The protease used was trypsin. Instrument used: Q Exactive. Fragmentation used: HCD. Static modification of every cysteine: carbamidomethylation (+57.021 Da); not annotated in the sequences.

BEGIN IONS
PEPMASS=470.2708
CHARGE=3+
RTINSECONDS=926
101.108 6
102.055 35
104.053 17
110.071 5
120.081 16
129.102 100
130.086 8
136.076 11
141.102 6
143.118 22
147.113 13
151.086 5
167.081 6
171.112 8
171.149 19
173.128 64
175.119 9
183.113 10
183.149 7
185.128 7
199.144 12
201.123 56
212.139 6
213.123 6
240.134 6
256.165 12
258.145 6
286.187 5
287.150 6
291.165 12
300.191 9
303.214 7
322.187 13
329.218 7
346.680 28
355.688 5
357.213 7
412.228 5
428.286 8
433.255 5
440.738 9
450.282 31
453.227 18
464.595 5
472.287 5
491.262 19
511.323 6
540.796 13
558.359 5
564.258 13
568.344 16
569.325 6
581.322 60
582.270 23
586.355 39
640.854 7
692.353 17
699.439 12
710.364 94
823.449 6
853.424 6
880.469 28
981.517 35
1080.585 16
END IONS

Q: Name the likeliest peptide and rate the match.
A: KTVVTGIEMFRK
Match confidence: confident, 99%

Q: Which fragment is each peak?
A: 147.113 [y1+ +K] | 303.214 [y2+ +R] | 450.282 [y3+ +F] | 581.322 [y4+ +M] | 291.165 [y4++] | 710.364 [y5+ +E] | 355.688 [y5++] | 823.449 [y6+ +I] | 412.228 [y6++] | 880.469 [y7+ +G] | 440.738 [y7++] | 981.517 [y8+ +T] | 491.262 [y8++] | 1080.585 [y9+ +V] | 540.796 [y9++] | 640.854 [y11++ +TV] | 329.218 [b3+ +KTV] | 428.286 [b4+ +V] | 586.355 [b6+ +TG] | 699.439 [b7+ +I] | 129.102 [y1-H2O+] | 130.086 [y1-NH3+] | 286.187 [y2-NH3+] | 433.255 [y3-NH3+] | 692.353 [y5-H2O+] | 346.680 [y5-H2O++] | 212.139 [b2-H2O+] | 213.123 [b2-NH3+] | 511.323 [b5-H2O+] | 256.165 [b5-H2O++] | 568.344 [b6-H2O+] | 569.325 [b6-NH3+] | 101.108 [a1+] | 558.359 [a6+] | 464.595 [p-NH3+++] | 143.118 [internal GI-CO] | 171.112 [internal GI] | 171.149 [internal VV-CO] | 173.128 [internal TV-CO] | 183.113 [internal TV-H2O] | 199.144 [internal VV] | 201.123 [internal TV] | 240.134 [internal VTG-H2O] | 258.145 [internal VTG] | 300.191 [internal TVV] | 357.213 [internal VVTG] | 564.258 [internal EMFR] | 102.055 [immonium E] | 104.053 [immonium M] | 120.081 [immonium F]

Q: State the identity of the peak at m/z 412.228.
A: Ion: y6++. m/z: 412.228. Corresponds to the last 6 residues (IEMFRK), charge 2+.

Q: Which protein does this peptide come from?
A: Elongation factor Tu (tuf, A3DJ00, Acetivibrio thermocellus), residues 259 to 270 (other genes whose proteins hold it: 1).

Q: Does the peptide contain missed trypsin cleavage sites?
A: 2 left uncut: after K1 and R11.

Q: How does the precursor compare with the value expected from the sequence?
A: The m/z calculates to 470.2709, so the error is -0.2 ppm.